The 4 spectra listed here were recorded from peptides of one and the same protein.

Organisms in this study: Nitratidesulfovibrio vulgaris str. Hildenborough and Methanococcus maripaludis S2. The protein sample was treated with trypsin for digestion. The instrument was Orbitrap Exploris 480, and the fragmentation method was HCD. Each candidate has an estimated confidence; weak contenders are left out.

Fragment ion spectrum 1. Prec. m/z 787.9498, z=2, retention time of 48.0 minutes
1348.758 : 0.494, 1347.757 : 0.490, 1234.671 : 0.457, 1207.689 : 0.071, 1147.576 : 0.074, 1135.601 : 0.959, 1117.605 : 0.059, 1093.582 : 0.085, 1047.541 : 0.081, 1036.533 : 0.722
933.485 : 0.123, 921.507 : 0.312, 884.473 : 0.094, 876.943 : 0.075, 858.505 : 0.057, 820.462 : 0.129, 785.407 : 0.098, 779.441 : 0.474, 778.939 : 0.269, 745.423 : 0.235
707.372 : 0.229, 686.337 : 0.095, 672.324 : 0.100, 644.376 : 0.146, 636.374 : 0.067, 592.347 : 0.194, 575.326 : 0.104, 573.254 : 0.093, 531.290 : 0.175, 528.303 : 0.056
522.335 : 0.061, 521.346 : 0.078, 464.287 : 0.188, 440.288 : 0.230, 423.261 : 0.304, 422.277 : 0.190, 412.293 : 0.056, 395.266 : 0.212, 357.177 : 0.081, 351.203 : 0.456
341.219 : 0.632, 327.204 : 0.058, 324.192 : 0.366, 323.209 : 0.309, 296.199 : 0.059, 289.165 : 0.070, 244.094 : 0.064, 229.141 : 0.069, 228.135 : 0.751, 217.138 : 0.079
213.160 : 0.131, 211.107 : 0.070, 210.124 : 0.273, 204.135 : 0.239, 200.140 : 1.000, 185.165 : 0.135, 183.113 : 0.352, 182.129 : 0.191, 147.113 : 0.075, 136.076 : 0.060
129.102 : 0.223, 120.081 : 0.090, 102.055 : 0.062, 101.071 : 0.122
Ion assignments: a(2) at 200.14; y(10) at 1135.60; b(2) at 228.14; y(9) at 1036.53; b(3) at 341.22; y(12) isotope at 1348.76; y(12) at 1347.76; precursor-18^2 isotope at 779.44; y(11) at 1234.67; y(3) at 351.20; b(3)-17 at 324.19; y(8) at 921.51; b(3)-18 at 323.21; b(4)-17 at 423.26; b(2)-18 at 210.12; precursor-18^2 at 778.94; y(2) at 204.14; b(4) at 440.29; y(6) at 707.37; y(1)-18 at 129.10; y(5) at 592.35; b(4)-18 at 422.28; y(4) at 464.29; int. VL-28 at 185.17; int. VL at 213.16; y(7) at 820.46; a(1) at 101.07; imm. F at 120.08; b(10)-18 at 1093.58; int. LDQ at 357.18; b(5)-18 at 521.35; y(1) at 147.11; b(2)-17 at 211.11; b(6)-18 at 636.37; int. DQ at 244.09; b(5)-17 at 522.34; a(4) at 412.29
Top hit: QVLVVDTLDQIFGK
Posterior probability: 99%

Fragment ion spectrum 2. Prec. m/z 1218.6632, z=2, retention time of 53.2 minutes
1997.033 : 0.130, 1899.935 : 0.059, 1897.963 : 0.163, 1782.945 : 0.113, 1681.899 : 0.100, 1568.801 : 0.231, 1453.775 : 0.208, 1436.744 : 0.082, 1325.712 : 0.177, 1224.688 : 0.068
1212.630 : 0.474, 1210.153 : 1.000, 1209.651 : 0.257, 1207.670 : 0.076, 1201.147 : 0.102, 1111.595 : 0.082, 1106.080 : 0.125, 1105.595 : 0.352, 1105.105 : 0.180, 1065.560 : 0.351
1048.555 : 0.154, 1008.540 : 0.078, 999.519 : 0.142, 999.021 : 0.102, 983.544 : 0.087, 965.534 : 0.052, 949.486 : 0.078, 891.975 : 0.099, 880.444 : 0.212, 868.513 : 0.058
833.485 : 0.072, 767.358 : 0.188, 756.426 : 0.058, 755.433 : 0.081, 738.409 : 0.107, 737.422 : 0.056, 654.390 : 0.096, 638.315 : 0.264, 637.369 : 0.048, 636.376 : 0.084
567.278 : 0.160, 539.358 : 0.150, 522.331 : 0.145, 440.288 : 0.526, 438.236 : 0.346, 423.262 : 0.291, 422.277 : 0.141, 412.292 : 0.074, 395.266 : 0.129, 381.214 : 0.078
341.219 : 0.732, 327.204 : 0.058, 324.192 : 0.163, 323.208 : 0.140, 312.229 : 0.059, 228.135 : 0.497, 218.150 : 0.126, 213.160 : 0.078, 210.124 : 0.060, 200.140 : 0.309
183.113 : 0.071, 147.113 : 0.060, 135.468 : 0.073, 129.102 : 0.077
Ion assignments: precursor-17^2 at 1210.15; b(3) at 341.22; b(4) at 440.29; b(2) at 228.14; y(11) at 1212.63; y(10) at 1065.56; y(4) at 438.24; a(2) at 200.14; b(4)-17 at 423.26; y(6) at 638.32; precursor-18^2 at 1209.65; y(14) at 1568.80; y(8) at 880.44; y(13) at 1453.78; y(7) at 767.36; y(20)^2 at 1105.11; y(12) at 1325.71; y(17) at 1897.96; b(3)-17 at 324.19; y(5) at 567.28; y(19)^2 at 1048.56; b(5) at 539.36; b(5)-17 at 522.33; y(18)^2 isotope at 999.52; b(4)-18 at 422.28; b(3)-18 at 323.21; y(18) at 1997.03; y(2) at 218.15; y(16) at 1782.95; b(7)-17 at 738.41; y(18)^2 at 999.02; y(15) at 1681.90; y(16)^2 at 891.98; b(6) at 654.39; b(9) at 983.54; b(6)-18 at 636.38; b(10) at 1111.60; y(13)-17 at 1436.74; b(7) at 755.43; y(17)^2 at 949.49; y(9) at 1008.54; int. VL at 213.16; y(3) at 381.21; y(1)-18 at 129.10; b(11)-17 at 1207.67; a(4) at 412.29; b(11) at 1224.69; b(2)-18 at 210.12; y(1) at 147.11; int. VLV at 312.23; b(8) at 868.51; b(7)-18 at 737.42; b(9)-18 at 965.53
Top hit: QVLVVDTLDQIFGKLEAEGYAK
Posterior probability: 99%

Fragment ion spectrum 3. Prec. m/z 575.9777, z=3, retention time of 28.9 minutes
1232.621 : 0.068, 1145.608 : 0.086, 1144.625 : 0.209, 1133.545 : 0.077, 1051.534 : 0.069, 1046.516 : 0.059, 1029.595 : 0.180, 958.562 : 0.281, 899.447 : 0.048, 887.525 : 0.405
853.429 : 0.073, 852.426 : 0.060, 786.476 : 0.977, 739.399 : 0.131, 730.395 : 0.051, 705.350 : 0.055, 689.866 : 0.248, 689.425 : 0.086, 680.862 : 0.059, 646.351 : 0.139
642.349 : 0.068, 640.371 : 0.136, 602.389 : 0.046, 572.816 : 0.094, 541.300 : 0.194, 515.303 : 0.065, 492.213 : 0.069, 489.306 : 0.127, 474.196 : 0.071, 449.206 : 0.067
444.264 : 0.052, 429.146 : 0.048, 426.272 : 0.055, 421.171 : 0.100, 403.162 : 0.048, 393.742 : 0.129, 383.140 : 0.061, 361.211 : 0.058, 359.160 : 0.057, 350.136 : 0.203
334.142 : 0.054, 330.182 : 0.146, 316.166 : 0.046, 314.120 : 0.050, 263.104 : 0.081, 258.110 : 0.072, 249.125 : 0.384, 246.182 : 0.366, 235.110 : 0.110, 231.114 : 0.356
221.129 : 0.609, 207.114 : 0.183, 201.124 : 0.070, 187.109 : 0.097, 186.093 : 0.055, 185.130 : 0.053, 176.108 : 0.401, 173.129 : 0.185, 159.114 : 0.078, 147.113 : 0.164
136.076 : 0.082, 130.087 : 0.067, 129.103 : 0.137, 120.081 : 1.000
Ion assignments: imm. F at 120.08; y(7) at 786.48; a(2) at 221.13; y(8) at 887.53; b(2) at 249.13; y(2) at 246.18; b(2)-18 at 231.11; y(9) at 958.56; y(13)^2 at 689.87; y(11) at 1144.63; int. SFD at 350.14; int. PSIKD at 541.30; int. TV-28 at 173.13; int. SF-28 at 207.11; y(10) at 1029.60; y(1) at 147.11; b(3)-18 at 330.18; y(12)^2 at 646.35; y(1)-18 at 129.10; int. PSIKDV at 640.37; y(14)^2 at 739.40; y(7)^2 at 393.74; y(4) at 489.31; int. SF at 235.11; int. SFDA at 421.17; int. VS at 187.11; y(11)^2 at 572.82; y(6) at 689.43; int. FD at 263.10; int. VS-28 at 159.11; int. DAA at 258.11; int. TV at 201.12; y(1)-17 at 130.09; int. VSFD at 449.21; y(10)^2 at 515.30; y(13)-18^2 at 680.86; y(3) at 361.21; int. DAAT at 359.16; int. PSIK at 426.27; int. FDA at 334.14; y(8)^2 at 444.26; y(14)-18^2 at 730.40; y(5) at 602.39
Top hit: FTVSFDAATPSIKDVK
Posterior probability: 99%

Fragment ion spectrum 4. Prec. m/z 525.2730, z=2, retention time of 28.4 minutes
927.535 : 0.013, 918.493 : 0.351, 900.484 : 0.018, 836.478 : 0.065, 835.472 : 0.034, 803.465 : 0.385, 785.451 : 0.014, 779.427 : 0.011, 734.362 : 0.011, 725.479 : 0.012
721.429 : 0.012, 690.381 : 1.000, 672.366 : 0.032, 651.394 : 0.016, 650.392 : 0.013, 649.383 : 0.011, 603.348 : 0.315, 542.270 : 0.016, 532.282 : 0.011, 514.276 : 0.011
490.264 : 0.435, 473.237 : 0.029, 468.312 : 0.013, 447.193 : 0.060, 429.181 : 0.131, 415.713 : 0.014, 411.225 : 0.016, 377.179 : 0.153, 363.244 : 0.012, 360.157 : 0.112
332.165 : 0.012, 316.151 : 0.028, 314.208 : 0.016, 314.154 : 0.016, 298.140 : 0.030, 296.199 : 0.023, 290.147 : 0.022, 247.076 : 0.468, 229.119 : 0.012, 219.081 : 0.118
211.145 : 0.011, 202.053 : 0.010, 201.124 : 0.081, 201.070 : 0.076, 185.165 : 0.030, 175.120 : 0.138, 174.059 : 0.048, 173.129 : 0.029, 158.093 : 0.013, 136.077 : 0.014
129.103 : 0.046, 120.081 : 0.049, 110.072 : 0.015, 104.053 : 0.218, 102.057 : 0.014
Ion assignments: y(6) at 690.38; b(2) at 247.08; y(4) at 490.26; y(7) at 803.47; y(8) at 918.49; y(5) at 603.35; imm. M at 104.05; y(3) at 377.18; y(1) at 175.12; b(4)-18 at 429.18; a(2) at 219.08; b(3) at 360.16; int. IS at 201.12; b(4) at 447.19; y(6)-18 at 672.37; int. DIS-18 at 298.14; y(4)-17 at 473.24; int. IS-28 at 173.13; int. DIS at 316.15; int. ISI-18 at 296.20; y(2) at 290.15; y(8)-18 at 900.48; b(5)-18 at 542.27; int. ISI at 314.21; y(7)-18 at 785.45; y(1)-17 at 158.09; a(3) at 332.17; int. DI at 229.12
Top hit: MDISIISDR
Posterior probability: 99%

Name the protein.
Small ribosomal subunit protein eS24 (rps24e, P61193, Methanococcus maripaludis).

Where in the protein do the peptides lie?
MDISIISDR (1-9), FTVSFDAATPSIKDVK (21-36), QVLVVDTLDQIFGK (48-61), QVLVVDTLDQIFGKLEAEGYAK (48-69).

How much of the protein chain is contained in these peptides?
The coverage comes to 47 of 102 residues, or 46%.